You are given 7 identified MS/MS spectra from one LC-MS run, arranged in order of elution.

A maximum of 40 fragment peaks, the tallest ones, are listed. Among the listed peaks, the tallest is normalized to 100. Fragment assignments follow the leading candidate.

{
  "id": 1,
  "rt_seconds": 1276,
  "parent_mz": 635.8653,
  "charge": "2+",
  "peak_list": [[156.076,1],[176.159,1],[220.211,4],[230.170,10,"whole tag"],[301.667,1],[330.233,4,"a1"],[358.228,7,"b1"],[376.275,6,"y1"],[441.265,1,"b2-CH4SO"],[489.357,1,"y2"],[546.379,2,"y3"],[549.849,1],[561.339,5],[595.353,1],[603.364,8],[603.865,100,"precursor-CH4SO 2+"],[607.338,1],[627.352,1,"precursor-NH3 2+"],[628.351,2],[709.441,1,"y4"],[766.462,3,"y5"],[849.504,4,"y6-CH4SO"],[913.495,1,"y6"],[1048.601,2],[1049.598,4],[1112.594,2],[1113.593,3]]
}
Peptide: [TMT6plex]-QM[Oxidation]GYGIK[TMT6plex] [90%]
Formula: C51[13C]8H97N11[15N]2O15S
Error: +0.3 ppm
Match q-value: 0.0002
Measured neutral mass: 1269.716 Da
Order not shown by the fragments: none

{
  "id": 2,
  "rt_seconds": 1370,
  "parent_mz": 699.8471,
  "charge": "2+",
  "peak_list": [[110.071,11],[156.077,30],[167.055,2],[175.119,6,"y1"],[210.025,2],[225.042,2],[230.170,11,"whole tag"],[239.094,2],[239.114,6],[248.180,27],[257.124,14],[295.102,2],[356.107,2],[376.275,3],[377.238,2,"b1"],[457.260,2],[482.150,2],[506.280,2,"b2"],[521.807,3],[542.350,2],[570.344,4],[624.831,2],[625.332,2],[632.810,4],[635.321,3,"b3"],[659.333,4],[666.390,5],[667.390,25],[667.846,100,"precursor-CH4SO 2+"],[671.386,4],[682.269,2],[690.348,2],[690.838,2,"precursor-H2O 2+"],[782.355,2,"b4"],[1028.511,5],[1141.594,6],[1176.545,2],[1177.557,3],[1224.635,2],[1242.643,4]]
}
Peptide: [TMT6plex]-FEEM[Oxidation]LQSNR [90%]
Formula: C56[13C]4H96N15[15N]O20S
Error: -1.1 ppm
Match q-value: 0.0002
Measured neutral mass: 1397.680 Da
Order not shown by the fragments: L5-N8

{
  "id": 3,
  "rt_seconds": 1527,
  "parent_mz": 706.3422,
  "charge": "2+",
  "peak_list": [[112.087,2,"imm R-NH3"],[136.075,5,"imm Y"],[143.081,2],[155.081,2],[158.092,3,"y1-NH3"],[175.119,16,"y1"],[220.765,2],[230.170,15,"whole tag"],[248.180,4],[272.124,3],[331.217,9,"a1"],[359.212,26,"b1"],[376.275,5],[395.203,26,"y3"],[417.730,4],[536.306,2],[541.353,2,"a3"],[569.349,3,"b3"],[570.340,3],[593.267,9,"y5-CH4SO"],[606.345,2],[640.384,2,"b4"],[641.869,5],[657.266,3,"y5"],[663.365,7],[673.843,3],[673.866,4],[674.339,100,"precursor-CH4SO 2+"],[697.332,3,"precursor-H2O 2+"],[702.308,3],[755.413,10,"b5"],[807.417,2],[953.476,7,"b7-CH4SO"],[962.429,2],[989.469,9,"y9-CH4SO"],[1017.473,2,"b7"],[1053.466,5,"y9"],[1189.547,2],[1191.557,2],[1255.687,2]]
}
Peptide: [TMT6plex]-EPIADM[Oxidation]DGYR [99%]
Formula: C57[13C]4H95N14[15N]O21S
Error: +3.3 ppm
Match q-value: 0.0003
Measured neutral mass: 1410.670 Da
Order not shown by the fragments: P2-I3, M6-D7, G8-Y9

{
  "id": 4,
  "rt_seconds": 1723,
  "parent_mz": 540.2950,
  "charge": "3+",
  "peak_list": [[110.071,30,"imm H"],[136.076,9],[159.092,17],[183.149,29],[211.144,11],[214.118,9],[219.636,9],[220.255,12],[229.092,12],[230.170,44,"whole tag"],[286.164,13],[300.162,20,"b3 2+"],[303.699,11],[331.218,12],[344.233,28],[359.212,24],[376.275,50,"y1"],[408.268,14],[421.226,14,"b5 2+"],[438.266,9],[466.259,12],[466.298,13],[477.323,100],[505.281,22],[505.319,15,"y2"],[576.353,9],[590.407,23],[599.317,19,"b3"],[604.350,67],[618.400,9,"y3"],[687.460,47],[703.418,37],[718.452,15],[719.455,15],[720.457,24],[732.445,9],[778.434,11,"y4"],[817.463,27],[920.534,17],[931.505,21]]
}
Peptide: [TMT6plex]-MTHLEC[Carbamidomethyl]LEK[TMT6plex] [95%]
Formula: C64[13C]8H121N15[15N]2O20S2
Error: +0.5 ppm
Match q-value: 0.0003
Measured neutral mass: 1617.863 Da
Order not shown by the fragments: M1-H3, L4-E5

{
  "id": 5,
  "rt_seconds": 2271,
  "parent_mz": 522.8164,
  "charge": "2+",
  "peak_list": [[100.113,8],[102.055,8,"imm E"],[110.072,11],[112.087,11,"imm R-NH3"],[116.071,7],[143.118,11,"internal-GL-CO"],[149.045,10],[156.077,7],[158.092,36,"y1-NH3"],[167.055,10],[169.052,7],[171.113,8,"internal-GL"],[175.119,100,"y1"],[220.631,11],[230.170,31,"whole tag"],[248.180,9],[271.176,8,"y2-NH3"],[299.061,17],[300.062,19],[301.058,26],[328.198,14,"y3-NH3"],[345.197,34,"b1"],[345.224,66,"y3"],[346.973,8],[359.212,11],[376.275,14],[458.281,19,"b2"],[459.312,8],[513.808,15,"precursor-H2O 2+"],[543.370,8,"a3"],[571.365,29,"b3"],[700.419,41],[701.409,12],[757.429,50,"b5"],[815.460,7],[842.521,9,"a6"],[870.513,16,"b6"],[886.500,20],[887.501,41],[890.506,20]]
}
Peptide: [TMT6plex]-DLLEGLR [98%]
Formula: C43[13C]4H82N11[15N]O14
Error: +0.4 ppm
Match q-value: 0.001
Measured neutral mass: 1043.618 Da
Order not shown by the fragments: none

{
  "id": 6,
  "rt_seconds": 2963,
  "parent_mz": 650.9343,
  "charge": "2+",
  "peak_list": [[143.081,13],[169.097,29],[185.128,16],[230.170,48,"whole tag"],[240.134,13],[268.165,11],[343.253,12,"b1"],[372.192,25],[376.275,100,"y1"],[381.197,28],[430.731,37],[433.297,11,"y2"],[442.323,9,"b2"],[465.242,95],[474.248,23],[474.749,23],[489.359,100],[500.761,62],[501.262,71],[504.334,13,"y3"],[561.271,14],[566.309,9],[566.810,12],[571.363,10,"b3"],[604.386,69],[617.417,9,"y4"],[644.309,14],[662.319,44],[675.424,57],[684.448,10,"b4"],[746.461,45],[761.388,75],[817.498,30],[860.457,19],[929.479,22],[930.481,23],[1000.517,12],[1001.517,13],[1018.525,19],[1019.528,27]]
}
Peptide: [TMT6plex]-LVELIAGK[TMT6plex] [90%]
Formula: C55[13C]8H111N11[15N]2O15
Error: +0.7 ppm
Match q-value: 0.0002
Measured neutral mass: 1299.854 Da
Order not shown by the fragments: none

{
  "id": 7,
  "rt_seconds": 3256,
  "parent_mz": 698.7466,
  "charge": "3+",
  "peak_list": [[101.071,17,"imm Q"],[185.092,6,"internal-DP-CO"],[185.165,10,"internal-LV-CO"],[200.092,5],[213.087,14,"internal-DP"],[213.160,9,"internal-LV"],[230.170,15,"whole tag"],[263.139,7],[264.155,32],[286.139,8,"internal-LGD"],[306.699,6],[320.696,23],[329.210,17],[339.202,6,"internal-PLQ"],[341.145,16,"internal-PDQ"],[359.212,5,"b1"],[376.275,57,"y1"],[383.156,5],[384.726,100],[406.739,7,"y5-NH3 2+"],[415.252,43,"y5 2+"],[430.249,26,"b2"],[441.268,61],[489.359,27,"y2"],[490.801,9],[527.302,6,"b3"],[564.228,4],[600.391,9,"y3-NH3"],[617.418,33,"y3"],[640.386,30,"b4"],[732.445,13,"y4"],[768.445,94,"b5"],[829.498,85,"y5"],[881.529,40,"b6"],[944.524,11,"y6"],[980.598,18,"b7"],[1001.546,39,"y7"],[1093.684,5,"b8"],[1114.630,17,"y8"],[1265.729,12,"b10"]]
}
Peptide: [TMT6plex]-EAPLQLVLGDPDQLK[TMT6plex] [99%]
Formula: C89[13C]8H162N20[15N]2O28
Error: +2.0 ppm
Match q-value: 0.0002
Measured neutral mass: 2093.218 Da
Order not shown by the fragments: none

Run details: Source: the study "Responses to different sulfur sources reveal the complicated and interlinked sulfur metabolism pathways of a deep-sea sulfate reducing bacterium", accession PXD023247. The biological material was derived from Oceanidesulfovibrio marinus. The sample: run type: fraction series; strain: CS1; material: cells. Proteolysis was carried out with trypsin. Spectra from Q Exactive Plus, fragmentation method HCD.